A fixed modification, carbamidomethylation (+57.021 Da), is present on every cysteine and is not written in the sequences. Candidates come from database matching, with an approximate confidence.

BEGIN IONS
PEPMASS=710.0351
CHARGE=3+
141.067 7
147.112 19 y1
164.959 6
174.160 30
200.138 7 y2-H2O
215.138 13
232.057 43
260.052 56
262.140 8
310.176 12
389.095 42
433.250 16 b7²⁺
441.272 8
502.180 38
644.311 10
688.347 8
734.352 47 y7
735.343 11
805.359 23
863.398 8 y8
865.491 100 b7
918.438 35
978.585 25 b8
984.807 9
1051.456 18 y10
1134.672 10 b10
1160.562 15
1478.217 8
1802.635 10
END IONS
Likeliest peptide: RPQLQLEIVGMEGMDNVAK
Match confidence: high, 90%
Competing matches: n/a
Mods: none
Elemental formula: C90H154N26O29S2
Theoretical neutral mass: 2127.0816 Da
Explained intensity: 39%
Backbone bonds with an ion: 7 of 18
From protein: Mediator of RNA polymerase II transcription subunit 13 (let-19, Q93442)
Residues: 2312-2330
Measured neutral mass: 2127.083 Da
Order not fixed by the main ion series: R1-E7, G13-A18

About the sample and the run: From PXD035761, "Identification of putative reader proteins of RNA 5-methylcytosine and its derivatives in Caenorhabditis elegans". Sample source (organism): Caenorhabditis elegans. Proteins were proteolysed with trypsin. Spectra from Q Exactive. Fragments with a clear isotope pattern were recalculated as singly charged ions.